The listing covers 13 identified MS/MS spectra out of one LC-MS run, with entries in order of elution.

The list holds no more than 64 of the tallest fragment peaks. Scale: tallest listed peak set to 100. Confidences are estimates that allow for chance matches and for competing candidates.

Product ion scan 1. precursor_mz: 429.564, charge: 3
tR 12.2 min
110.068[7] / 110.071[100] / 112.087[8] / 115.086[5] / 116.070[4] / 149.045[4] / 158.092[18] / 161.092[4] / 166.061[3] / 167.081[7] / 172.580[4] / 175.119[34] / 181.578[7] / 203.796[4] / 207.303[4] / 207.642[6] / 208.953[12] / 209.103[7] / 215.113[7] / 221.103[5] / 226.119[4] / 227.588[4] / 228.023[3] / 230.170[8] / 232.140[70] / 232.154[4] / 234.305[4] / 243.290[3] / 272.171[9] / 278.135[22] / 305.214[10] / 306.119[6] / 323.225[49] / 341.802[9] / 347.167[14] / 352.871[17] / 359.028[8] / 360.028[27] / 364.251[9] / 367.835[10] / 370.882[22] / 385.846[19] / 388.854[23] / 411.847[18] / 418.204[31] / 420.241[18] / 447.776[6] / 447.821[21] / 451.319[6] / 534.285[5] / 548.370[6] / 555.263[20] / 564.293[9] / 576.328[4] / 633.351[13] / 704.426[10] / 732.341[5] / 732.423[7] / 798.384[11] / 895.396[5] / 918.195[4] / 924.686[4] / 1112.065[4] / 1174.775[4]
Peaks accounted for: [(175.119, "y(1)"), (232.140, "y(2)"), (347.167, "y(3)"), (418.204, "y(4)"), (555.263, "y(5)"), (278.135, "y(5)^2"), (798.384, "y(8)"), (576.328, "b(3)"), (633.351, "b(4)"), (732.423, "b(5)"), (158.092, "y(1)-17"), (215.113, "y(2)-17"), (704.426, "a(5)"), (209.103, "HA internal"), (110.071, "imm(H)"), (112.087, "imm(R-17)"), (305.214, "cleaved tag")]
Top candidate: (tmtpro)-PSSGVHADGR, probability 99%
Mods: a TMTpro tag on the N-terminus
Calculated monoisotopic mass: 1285.6700 Da
Observed mass: 1285.670 Da
Order not shown by the fragments: P1-S2

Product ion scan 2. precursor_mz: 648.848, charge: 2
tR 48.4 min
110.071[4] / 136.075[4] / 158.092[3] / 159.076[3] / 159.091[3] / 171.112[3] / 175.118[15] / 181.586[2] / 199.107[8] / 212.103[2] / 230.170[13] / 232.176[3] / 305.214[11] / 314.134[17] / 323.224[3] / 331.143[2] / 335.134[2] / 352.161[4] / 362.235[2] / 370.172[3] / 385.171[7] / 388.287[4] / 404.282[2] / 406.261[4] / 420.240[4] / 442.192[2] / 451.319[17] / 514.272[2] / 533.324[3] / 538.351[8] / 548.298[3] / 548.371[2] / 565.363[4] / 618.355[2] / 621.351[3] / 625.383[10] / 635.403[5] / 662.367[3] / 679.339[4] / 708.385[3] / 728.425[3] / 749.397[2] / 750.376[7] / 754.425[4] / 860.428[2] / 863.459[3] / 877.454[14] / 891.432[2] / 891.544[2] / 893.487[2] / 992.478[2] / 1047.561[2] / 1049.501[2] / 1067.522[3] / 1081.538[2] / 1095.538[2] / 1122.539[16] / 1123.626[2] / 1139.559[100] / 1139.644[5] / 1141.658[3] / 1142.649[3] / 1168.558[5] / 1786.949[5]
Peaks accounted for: [(175.118, "y(1)"), (618.355, "y(6)"), (749.397, "y(7)"), (877.454, "y(8)"), (420.240, "b(1)"), (548.298, "b(2)"), (679.339, "b(3)"), (750.376, "b(4)"), (863.459, "b(5)"), (158.092, "y(1)-17"), (860.428, "y(8)-17"), (305.214, "cleaved tag")]
Top candidate: (tmtpro)-DQMAITGTR, probability 90%
Mods: a TMTpro tag on the N-terminus
Calculated monoisotopic mass: 1295.6828 Da
Source protein: Zinc fingers and homeoboxes protein 2 (Zhx2, Q8C0C0)
Organism: Mus musculus
Observed mass: 1295.681 Da
Order not shown by the fragments: T6-T8

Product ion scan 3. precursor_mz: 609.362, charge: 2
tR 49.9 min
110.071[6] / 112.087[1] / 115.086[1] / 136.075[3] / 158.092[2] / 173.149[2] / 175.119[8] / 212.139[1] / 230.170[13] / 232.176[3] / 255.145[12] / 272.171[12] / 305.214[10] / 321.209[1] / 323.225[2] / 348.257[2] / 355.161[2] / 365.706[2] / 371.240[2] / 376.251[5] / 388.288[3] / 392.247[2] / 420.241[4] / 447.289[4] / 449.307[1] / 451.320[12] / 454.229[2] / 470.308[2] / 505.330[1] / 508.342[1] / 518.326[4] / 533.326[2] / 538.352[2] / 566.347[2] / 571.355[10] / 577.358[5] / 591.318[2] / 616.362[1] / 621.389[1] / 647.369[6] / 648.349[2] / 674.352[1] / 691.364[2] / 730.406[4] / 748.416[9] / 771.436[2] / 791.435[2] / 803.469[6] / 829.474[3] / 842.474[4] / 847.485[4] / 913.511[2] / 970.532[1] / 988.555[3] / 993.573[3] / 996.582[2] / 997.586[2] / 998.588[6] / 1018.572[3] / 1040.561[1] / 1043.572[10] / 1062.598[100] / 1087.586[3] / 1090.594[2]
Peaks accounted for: [(175.119, "y(1)"), (272.171, "y(2)"), (371.240, "y(3)"), (470.308, "y(4)"), (571.355, "y(5)"), (771.436, "y(7)"), (842.474, "y(8)"), (376.251, "b(1)"), (447.289, "b(2)"), (518.326, "b(3)"), (647.369, "b(4)"), (748.416, "b(5)"), (847.485, "b(6)"), (158.092, "y(1)-17"), (255.145, "y(2)-17"), (730.406, "b(5)-18"), (829.474, "b(6)-18"), (348.257, "a(1)"), (112.087, "imm(R-17)"), (305.214, "cleaved tag")]
Top candidate: (tmtpro)-AAAETVVPR, probability 99%
Mods: a TMTpro tag on the N-terminus
Calculated monoisotopic mass: 1216.7100 Da
Source protein: NCK-interacting protein with SH3 domain (Nckipsd, Q9ESJ4)
Organism: Mus musculus
Observed mass: 1216.709 Da
Order not shown by the fragments: none

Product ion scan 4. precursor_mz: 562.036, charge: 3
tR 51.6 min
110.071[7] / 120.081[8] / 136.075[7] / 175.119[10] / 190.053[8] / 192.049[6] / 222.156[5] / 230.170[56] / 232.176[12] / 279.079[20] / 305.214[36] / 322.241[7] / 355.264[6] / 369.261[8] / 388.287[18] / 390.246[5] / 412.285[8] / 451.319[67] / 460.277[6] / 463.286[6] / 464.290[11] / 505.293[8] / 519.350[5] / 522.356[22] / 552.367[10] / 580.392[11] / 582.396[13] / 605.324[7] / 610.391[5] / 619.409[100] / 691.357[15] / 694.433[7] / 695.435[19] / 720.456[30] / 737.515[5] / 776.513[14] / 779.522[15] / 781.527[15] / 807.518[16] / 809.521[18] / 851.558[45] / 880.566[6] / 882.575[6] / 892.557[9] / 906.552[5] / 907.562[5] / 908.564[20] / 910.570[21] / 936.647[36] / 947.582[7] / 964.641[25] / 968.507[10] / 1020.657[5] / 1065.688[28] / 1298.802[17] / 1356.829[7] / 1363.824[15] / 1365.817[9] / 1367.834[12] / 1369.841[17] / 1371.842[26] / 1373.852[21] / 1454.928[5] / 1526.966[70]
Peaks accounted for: [(451.319, "y(1)"), (522.356, "y(2)"), (619.409, "y(3)"), (720.456, "y(4)"), (947.582, "y(6)"), (737.515, "b(1)"), (369.261, "b(1)^2"), (851.558, "b(2)"), (964.641, "b(3)"), (1065.688, "b(4)"), (936.647, "a(3)"), (305.214, "cleaved tag")]
Top candidate: (tmtpro)-K(tmtpro)NITPAK(tmtpro), probability 99%
Mods: a TMTpro tag on the N-terminus, a TMTpro tag on K1 and a TMTpro tag on K7
Calculated monoisotopic mass: 1683.0865 Da
Source protein: Nucleolin (Ncl, P09405)
Organism: Mus musculus
Observed mass: 1683.086 Da
Order not shown by the fragments: none

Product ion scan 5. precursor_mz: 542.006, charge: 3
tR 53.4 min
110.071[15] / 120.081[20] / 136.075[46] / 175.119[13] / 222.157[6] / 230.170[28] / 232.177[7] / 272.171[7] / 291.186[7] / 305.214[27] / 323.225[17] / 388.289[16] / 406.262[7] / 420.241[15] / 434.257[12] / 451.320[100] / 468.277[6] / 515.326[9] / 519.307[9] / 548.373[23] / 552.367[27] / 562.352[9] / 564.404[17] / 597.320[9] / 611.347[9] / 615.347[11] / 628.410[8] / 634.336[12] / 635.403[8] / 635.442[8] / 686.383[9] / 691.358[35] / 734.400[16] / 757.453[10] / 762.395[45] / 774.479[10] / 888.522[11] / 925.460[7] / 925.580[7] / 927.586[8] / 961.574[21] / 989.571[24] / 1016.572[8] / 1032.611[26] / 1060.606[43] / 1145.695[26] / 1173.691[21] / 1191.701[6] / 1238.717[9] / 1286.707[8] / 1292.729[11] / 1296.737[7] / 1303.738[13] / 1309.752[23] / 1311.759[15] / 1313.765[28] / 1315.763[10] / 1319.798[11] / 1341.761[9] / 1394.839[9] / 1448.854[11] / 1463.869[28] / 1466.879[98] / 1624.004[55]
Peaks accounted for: [(451.320, "y(1)"), (564.404, "y(2)"), (635.442, "y(3)"), (323.225, "b(3)^2"), (774.479, "b(4)"), (888.522, "b(5)"), (989.571, "b(6)"), (1060.606, "b(7)"), (1173.691, "b(8)"), (515.326, "b(2)-17"), (628.410, "b(3)-17"), (757.453, "b(4)-17"), (961.574, "a(6)"), (1032.611, "a(7)"), (1145.695, "a(8)"), (1624.004, "parent"), (305.214, "cleaved tag")]
Top candidate: (tmtpro)-RALENTAIK(tmtpro), probability 99%
Mods: a TMTpro tag on the N-terminus and a TMTpro tag on K9
Calculated monoisotopic mass: 1622.9965 Da
Source protein: Tripeptidyl-peptidase 2 (Tpp2, Q64514)
Organism: Mus musculus
Observed mass: 1622.996 Da
Order not shown by the fragments: R1-L3

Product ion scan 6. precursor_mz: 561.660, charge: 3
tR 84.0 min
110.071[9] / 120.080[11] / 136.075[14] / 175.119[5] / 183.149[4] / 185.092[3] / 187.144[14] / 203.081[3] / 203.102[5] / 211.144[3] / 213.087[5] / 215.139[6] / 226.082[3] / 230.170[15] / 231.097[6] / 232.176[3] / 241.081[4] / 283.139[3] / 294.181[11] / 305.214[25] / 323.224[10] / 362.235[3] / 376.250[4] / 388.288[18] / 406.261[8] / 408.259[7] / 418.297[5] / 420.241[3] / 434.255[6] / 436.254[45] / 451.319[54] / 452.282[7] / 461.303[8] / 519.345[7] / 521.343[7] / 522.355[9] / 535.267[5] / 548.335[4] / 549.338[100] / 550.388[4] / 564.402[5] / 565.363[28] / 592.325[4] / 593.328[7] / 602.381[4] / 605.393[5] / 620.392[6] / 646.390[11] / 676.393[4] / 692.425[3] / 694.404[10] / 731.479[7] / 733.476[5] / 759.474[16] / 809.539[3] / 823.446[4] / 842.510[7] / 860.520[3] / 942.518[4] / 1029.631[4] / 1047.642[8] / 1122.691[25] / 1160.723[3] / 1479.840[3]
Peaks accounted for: [(451.319, "y(1)"), (565.363, "y(2)"), (694.404, "y(3)"), (823.446, "y(4)"), (436.254, "b(1)"), (549.338, "b(2)"), (646.390, "b(3)"), (759.474, "b(4)"), (860.520, "b(5)"), (548.335, "y(2)-17"), (676.393, "y(3)-18"), (842.510, "b(5)-18"), (408.259, "a(1)"), (521.343, "a(2)"), (731.479, "a(4)"), (183.149, "LP-28 internal"), (187.144, "LT-28 internal"), (203.102, "TE-28 internal"), (211.144, "LP internal"), (213.087, "TE-18 internal"), (215.139, "LT internal"), (231.097, "TE internal"), (305.214, "cleaved tag")]
Top candidate: (tmtpro)-MLPLTEENK(tmtpro), probability 99%
Mods: a TMTpro tag on the N-terminus and a TMTpro tag on K9
Calculated monoisotopic mass: 1681.9570 Da
Source protein: tRNA pseudouridine synthase Pus10 (Pus10, Q9D3U0)
Organism: Mus musculus
Observed mass: 1681.958 Da
Order not shown by the fragments: none

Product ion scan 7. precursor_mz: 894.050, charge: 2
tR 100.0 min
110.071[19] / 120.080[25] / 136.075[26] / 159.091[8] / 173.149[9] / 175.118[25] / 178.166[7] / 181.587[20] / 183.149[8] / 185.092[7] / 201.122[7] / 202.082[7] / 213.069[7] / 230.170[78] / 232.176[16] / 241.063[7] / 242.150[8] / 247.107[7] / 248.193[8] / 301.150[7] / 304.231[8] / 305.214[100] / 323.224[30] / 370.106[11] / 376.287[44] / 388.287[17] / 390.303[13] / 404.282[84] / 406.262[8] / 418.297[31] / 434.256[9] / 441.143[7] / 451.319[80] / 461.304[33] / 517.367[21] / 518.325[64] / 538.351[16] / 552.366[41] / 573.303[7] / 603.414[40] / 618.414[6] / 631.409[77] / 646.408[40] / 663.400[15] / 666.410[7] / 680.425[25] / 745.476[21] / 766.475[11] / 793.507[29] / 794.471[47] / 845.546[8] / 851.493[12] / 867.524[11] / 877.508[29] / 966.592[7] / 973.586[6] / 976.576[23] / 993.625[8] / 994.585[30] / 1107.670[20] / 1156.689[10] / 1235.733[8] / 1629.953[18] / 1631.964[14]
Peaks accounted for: [(451.319, "y(1)"), (552.366, "y(2)"), (680.425, "y(3)"), (793.507, "y(4)"), (993.625, "y(6)"), (1156.689, "y(7)"), (404.282, "b(1)"), (461.304, "b(2)"), (518.325, "b(3)"), (631.409, "b(4)"), (794.471, "b(5)"), (994.585, "b(7)"), (1107.670, "b(8)"), (1235.733, "b(9)"), (663.400, "y(3)-17"), (877.508, "b(6)-18"), (976.576, "b(7)-18"), (376.287, "a(1)"), (603.414, "a(4)"), (766.475, "a(5)"), (966.592, "a(7)"), (201.122, "TV internal"), (242.150, "LQ internal"), (136.075, "imm(Y)"), (305.214, "cleaved tag")]
Top candidate: (tmtpro)-VGGIYTVLQTK(tmtpro), probability 99%
Mods: a TMTpro tag on the N-terminus and a TMTpro tag on K11
Calculated monoisotopic mass: 1786.0850 Da
Source protein: Glycogen [starch] synthase, muscle (Gys1, Q9Z1E4)
Organism: Mus musculus
Observed mass: 1786.085 Da
Order not shown by the fragments: T6-V7

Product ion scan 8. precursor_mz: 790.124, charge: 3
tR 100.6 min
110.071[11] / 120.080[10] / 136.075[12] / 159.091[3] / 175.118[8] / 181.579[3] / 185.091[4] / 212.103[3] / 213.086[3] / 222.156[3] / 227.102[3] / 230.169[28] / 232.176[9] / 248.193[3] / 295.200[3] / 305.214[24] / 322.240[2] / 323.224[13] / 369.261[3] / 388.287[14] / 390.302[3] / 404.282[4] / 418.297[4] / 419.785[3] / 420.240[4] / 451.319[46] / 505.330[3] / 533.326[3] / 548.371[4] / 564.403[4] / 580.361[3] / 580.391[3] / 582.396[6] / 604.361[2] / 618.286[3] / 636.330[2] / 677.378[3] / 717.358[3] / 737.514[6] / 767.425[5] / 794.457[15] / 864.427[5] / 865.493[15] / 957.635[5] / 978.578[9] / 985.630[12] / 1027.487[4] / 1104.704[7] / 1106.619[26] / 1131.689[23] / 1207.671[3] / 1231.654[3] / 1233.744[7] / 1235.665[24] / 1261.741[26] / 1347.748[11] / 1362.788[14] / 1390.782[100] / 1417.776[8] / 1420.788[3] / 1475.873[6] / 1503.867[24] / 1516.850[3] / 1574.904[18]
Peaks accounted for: [(451.319, "y(1)"), (794.457, "y(4)"), (865.493, "y(5)"), (978.578, "y(6)"), (737.514, "b(1)"), (369.261, "b(1)^2"), (419.785, "b(2)^2"), (985.630, "b(3)"), (1261.741, "b(5)"), (1390.782, "b(6)"), (1503.867, "b(7)"), (1574.904, "b(8)"), (677.378, "y(3)-18"), (957.635, "a(3)"), (1233.744, "a(5)"), (1362.788, "a(6)"), (1475.873, "a(7)"), (120.080, "imm(F)"), (305.214, "cleaved tag")]
Top candidate: (tmtpro)-K(tmtpro)TFFEELAVEDK(tmtpro), probability 99%
Mods: a TMTpro tag on the N-terminus, a TMTpro tag on K1 and a TMTpro tag on K12
Calculated monoisotopic mass: 2367.3507 Da
Source protein: ATP-binding cassette sub-family F member 1 (Abcf1, Q6P542)
Organism: Mus musculus
Observed mass: 2367.350 Da
Order not shown by the fragments: F4-E5, V9-D11

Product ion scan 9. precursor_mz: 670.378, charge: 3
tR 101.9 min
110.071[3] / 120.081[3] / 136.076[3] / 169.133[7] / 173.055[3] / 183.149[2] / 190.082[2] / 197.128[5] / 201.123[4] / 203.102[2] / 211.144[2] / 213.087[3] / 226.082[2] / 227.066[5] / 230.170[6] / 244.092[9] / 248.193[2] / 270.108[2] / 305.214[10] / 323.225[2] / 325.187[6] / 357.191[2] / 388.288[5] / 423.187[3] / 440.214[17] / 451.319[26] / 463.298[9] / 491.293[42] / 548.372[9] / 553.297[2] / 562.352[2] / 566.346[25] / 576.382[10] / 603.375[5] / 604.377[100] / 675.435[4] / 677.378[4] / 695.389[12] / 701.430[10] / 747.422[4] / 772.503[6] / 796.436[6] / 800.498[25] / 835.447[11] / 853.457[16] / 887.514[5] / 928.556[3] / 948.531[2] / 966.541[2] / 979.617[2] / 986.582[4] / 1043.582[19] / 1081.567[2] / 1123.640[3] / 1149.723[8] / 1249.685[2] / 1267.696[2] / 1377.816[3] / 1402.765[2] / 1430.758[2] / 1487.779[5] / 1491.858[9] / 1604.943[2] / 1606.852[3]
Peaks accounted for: [(451.319, "y(1)"), (566.346, "y(2)"), (695.389, "y(3)"), (796.436, "y(4)"), (853.457, "y(5)"), (966.541, "y(6)"), (1081.567, "y(7)"), (491.293, "b(1)"), (604.377, "b(2)"), (701.430, "b(3)"), (800.498, "b(4)"), (928.556, "b(5)"), (1043.582, "b(6)"), (677.378, "y(3)-18"), (835.447, "y(5)-18"), (948.531, "y(6)-18"), (463.298, "a(1)"), (576.382, "a(2)"), (772.503, "a(4)"), (169.133, "PV-28 internal"), (183.149, "LP-28 internal"), (197.128, "PV internal"), (211.144, "LP internal"), (244.092, "QD internal"), (325.187, "PVQ internal"), (440.214, "PVQD internal"), (553.297, "PVQDL internal"), (305.214, "cleaved tag")]
Top candidate: (tmtpro)-WLPVQDLGTEDK(tmtpro), probability 99%
Mods: a TMTpro tag on the N-terminus and a TMTpro tag on K12
Calculated monoisotopic mass: 2008.1126 Da
Source protein: Signal peptidase complex subunit 1 (Spcs1, Q9D958)
Organism: Mus musculus
Observed mass: 2008.112 Da
Order not shown by the fragments: none

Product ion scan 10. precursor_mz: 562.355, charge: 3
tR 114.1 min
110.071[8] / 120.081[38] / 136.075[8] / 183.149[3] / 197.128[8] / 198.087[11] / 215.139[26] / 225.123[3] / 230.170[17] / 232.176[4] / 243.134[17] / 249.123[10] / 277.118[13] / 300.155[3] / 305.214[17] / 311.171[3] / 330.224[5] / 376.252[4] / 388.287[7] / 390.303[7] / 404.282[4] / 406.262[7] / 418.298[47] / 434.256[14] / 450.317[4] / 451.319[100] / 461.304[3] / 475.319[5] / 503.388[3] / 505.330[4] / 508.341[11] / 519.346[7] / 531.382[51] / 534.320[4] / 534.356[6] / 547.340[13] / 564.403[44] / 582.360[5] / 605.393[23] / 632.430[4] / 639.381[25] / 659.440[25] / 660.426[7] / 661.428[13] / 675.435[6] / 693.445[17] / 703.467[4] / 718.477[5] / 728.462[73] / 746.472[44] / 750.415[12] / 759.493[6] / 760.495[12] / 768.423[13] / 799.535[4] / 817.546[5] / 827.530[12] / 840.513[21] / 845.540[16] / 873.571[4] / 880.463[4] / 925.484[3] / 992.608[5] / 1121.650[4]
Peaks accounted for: [(451.319, "y(1)"), (564.403, "y(2)"), (693.445, "y(3)"), (840.513, "y(4)"), (418.298, "b(1)"), (531.382, "b(2)"), (659.440, "b(3)"), (746.472, "b(4)"), (845.540, "b(5)"), (992.608, "b(6)"), (1121.650, "b(7)"), (675.435, "y(3)-18"), (728.462, "b(4)-18"), (827.530, "b(5)-18"), (390.303, "a(1)"), (503.388, "a(2)"), (718.477, "a(4)"), (817.546, "a(5)"), (215.139, "EI-28 internal"), (225.123, "EI-18 internal"), (243.134, "EI internal"), (249.123, "FE-28 internal"), (277.118, "FE internal"), (120.081, "imm(F)"), (305.214, "cleaved tag")]
Top candidate: (tmtpro)-LIQSVFEIK(tmtpro), probability 99%
Mods: a TMTpro tag on the N-terminus and a TMTpro tag on K9
Calculated monoisotopic mass: 1684.0420 Da
Source protein: Exocyst complex component 5 (Exoc5, Q3TPX4)
Organism: Mus musculus
Observed mass: 1684.043 Da
Order not shown by the fragments: none

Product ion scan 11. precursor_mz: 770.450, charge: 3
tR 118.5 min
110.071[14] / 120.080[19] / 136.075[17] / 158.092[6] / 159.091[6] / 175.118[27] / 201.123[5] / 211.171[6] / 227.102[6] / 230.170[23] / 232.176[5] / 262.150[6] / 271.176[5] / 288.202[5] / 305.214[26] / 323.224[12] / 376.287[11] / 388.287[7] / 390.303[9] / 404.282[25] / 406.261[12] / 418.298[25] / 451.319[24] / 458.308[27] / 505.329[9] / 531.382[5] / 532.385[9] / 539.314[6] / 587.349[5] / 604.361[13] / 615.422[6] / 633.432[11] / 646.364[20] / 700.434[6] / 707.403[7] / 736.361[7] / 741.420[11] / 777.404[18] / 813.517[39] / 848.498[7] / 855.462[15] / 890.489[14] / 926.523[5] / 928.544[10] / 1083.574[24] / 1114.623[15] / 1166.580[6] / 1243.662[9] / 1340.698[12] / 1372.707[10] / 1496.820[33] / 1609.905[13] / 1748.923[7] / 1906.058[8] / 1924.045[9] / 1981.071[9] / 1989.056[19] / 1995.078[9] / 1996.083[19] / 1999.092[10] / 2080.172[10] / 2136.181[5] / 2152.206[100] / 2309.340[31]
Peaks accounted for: [(175.118, "y(1)"), (288.202, "y(2)"), (458.308, "y(4)"), (587.349, "y(5)"), (700.434, "y(6)"), (813.517, "y(7)"), (928.544, "y(8)"), (1114.623, "y(9)"), (1243.662, "y(10)"), (1372.707, "y(11)"), (1906.058, "y(13)"), (404.282, "b(1)"), (505.329, "b(2)"), (1496.820, "b(7)"), (1609.905, "b(8)"), (926.523, "b(10)^2"), (158.092, "y(1)-17"), (271.176, "y(2)-17"), (376.287, "a(1)"), (2309.340, "parent"), (159.091, "imm(W)"), (305.214, "cleaved tag")]
Top candidate: (tmtpro)-VTK(tmtpro)EEWDIIEGLIR, probability 99%
Mods: a TMTpro tag on the N-terminus and a TMTpro tag on K3
Calculated monoisotopic mass: 2308.3288 Da
Source protein: 2,4-dienoyl-CoA reductase [(3E)-enoyl-CoA-producing], mitochondrial (Decr1, Q9CQ62)
Organism: Mus musculus
Observed mass: 2308.328 Da
Order not shown by the fragments: G11-L12

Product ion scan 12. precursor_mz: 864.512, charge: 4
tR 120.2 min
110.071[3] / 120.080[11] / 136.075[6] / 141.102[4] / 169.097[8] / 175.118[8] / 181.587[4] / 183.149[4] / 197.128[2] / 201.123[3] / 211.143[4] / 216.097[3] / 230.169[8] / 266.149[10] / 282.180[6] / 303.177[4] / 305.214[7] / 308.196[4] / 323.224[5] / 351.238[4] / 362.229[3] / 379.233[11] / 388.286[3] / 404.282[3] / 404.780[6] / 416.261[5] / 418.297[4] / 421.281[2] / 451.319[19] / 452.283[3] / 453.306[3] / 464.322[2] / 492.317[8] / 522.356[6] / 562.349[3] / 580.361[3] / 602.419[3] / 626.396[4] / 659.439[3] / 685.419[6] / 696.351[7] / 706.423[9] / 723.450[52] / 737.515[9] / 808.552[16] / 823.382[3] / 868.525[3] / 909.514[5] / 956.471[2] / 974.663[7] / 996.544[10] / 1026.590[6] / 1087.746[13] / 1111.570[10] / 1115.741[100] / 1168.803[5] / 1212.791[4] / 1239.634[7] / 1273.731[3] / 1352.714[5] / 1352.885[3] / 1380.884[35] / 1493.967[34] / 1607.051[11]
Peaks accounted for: [(175.118, "y(1)"), (303.177, "y(2)"), (416.261, "y(3)"), (626.396, "y(5)"), (723.450, "y(6)"), (362.229, "y(6)^2"), (909.514, "y(8)"), (996.544, "y(9)"), (1111.570, "y(10)"), (1239.634, "y(11)"), (1352.714, "y(12)"), (737.515, "b(1)"), (808.552, "b(2)"), (404.780, "b(2)^2"), (453.306, "b(3)^2"), (1115.741, "b(5)"), (1212.791, "b(6)"), (1380.884, "b(8)"), (1493.967, "b(9)"), (1607.051, "b(10)"), (706.423, "y(6)-17"), (1087.746, "a(5)"), (1352.885, "a(8)"), (141.102, "AP-28 internal"), (169.097, "AP internal"), (183.149, "PL-28 internal"), (201.123, "LS internal"), (211.143, "PL internal"), (216.097, "SQ internal"), (266.149, "APP internal"), (282.180, "PAL internal"), (308.196, "PPL internal"), (379.233, "APPL internal"), (421.281, "PPLI internal"), (452.283, "PLIQ internal"), (492.317, "PPALL internal"), (305.214, "cleaved tag")]
Top candidate: (tmtpro)-K(tmtpro)APPLPPALLPALSQLQDSGEPPLIQR, probability 99%
Mods: a TMTpro tag on the N-terminus and a TMTpro tag on K1
Calculated monoisotopic mass: 3454.0209 Da
Source protein: Rho guanine nucleotide exchange factor 40 (Arhgef40, Q3UPH7)
Organism: Mus musculus
Observed mass: 3454.019 Da
Order not shown by the fragments: P4-L5, P7-A8, P11-Q15, G20-E21, P23-L24

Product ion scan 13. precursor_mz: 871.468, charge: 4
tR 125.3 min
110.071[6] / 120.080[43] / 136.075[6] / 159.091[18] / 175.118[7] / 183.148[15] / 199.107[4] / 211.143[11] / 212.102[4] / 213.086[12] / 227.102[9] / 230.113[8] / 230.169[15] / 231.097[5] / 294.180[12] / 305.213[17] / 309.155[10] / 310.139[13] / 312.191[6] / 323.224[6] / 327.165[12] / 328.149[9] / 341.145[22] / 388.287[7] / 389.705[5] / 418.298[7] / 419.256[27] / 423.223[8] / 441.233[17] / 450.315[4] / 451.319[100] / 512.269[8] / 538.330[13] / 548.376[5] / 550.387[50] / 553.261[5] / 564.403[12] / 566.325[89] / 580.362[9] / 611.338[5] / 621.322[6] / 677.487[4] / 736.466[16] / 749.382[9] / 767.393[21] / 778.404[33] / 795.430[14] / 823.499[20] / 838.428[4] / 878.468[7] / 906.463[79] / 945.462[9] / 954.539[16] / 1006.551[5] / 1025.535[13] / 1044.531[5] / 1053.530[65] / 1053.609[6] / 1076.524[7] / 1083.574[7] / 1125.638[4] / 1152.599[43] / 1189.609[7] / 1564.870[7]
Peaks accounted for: [(451.319, "y(1)"), (550.387, "y(2)"), (736.466, "y(3)"), (823.499, "y(4)"), (954.539, "y(5)"), (1053.609, "y(6)"), (1564.870, "y(11)"), (419.256, "b(1)"), (566.325, "b(2)"), (778.404, "b(4)"), (906.463, "b(5)"), (1053.530, "b(6)"), (1152.599, "b(7)"), (538.330, "a(2)"), (878.468, "a(5)"), (1025.535, "a(6)"), (183.148, "PI-28 internal"), (199.107, "PT internal"), (211.143, "PI internal"), (212.102, "TQ-18 internal"), (213.086, "PD internal"), (227.102, "EP internal"), (230.113, "TQ internal"), (231.097, "TE internal"), (294.180, "PIT-18 internal"), (309.155, "PTQ-18 internal"), (310.139, "TEP-18 internal"), (312.191, "PIT internal"), (327.165, "PTQ internal"), (328.149, "TEP internal"), (341.145, "PDQ internal"), (441.233, "PITE internal"), (512.269, "PETIA internal"), (553.261, "PTQPE internal"), (611.338, "PETIAV internal"), (120.080, "imm(F)"), (159.091, "imm(W)"), (305.213, "cleaved tag")]
Top candidate: (tmtpro)-NFPDQFVPITEPTQPETIAVMSWVK(tmtpro), probability 99%
Mods: a TMTpro tag on the N-terminus and a TMTpro tag on K25
Calculated monoisotopic mass: 3481.8453 Da
Source protein: Carboxypeptidase D (Cpd, O89001)
Organism: Mus musculus
Observed mass: 3481.843 Da
Order not shown by the fragments: P3-D4, P8-Q14, P15-A19

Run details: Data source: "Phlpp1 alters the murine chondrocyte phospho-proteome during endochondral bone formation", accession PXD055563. The biological material was derived from Mus musculus. Recorded for this sample: material: chondrocytes; extract: total protein (unenriched); fraction: 09. Protease used: trypsin. Which instrument? Orbitrap Fusion Lumos.